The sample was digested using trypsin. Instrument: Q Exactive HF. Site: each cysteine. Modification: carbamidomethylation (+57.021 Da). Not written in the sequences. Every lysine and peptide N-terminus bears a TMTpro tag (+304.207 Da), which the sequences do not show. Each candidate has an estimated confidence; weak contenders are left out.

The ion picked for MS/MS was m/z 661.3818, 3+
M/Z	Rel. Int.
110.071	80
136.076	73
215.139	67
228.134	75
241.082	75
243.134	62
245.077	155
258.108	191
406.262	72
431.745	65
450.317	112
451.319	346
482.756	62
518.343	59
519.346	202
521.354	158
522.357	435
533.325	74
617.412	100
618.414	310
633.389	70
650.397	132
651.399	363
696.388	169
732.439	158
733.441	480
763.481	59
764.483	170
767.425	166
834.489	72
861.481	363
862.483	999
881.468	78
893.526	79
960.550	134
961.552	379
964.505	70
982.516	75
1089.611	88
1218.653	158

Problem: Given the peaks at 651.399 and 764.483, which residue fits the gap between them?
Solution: The gap is 113.084, which matches leucine or isoleucine (L/I), residue mass 113.084.

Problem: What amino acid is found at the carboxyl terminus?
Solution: Lysine, K.

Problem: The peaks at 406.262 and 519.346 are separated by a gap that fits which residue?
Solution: The residue mass of leucine or isoleucine (L/I) is 113.084, which matches the gap of 113.084.

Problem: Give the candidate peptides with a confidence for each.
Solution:
1. TLVDEVQELEAK [near certain, 99%]

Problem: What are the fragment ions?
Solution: EL-CO internal at 215.14 | VQ internal at 228.13 | EL internal at 243.13 | DE internal at 245.08 | QE internal at 258.11 | b1+ at 406.26 | y1+ at 451.32 | b2+ at 519.35 | y2+ at 522.36 | b3+ at 618.41 | y3-H2O+ at 633.39 | y3+ at 651.40 | b4+ at 733.44 | y4+ at 764.48 | a5+ at 834.49 | b5+ at 862.48 | y5+ at 893.53 | b6+ at 961.55 | b7+ at 1089.61 | b8+ at 1218.65